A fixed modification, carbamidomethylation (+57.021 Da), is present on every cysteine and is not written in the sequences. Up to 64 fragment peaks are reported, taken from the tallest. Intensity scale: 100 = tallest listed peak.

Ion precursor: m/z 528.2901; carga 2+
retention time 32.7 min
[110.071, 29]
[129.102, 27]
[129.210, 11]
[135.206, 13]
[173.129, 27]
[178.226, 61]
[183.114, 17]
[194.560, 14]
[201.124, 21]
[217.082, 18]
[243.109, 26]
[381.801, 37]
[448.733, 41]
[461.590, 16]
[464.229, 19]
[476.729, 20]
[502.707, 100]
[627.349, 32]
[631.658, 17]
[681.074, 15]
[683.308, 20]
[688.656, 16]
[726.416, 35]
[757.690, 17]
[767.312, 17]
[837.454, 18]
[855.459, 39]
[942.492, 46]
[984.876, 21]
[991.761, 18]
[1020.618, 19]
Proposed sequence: LSEVTEHLK
Reliability: confident, 99%
Modified residues: none
Formula: C46H78N12O16
Monoisotopic mass: 1054.5659 Da
Cleavages seen: 4 of 8
Protein's organism: Plasmodium berghei
Fragment ions:
- y(5), 627.349
- y(6), 726.416
- y(7), 855.459
- y(8), 942.492
- b(2), 201.124
- y(1)-H2O, 129.102
- y(7)-H2O, 837.454
- b(2)-H2O, 183.114
- a(2), 173.129
- imm. H, 110.071

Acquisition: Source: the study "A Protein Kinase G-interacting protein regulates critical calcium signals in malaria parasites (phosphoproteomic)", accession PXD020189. Sampled organism(s): Plasmodium berghei ANKA. Sample conditions: strain: ANKA. The digestion used trypsin. Spectra from Orbitrap Fusion Lumos.